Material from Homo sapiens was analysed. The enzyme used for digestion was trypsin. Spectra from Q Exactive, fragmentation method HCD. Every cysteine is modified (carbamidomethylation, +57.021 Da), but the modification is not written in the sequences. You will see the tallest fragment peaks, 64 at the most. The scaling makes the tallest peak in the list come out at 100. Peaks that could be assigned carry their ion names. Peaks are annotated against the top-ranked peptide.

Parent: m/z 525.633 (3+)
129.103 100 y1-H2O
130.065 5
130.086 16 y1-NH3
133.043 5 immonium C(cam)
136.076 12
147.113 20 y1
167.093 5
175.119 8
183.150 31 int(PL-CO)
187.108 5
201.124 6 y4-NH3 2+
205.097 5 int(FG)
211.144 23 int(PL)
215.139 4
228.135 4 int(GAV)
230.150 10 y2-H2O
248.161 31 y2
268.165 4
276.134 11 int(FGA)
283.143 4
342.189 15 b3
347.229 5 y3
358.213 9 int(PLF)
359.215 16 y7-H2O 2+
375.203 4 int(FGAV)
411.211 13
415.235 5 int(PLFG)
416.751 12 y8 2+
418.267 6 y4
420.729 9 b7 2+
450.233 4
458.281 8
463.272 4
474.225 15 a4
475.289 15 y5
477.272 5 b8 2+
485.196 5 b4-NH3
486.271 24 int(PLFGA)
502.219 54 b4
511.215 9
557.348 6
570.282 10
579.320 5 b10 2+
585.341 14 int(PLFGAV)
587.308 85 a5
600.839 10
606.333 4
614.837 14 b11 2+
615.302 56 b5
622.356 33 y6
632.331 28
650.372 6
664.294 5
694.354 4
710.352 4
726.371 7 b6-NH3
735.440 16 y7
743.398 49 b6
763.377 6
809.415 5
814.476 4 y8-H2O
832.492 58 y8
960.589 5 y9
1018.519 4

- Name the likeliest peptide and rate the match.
    RGQCIKPLFGAVTK, 99%

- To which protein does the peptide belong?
  Fibrillin-1 (FBN1, P35555), residues 667 to 680.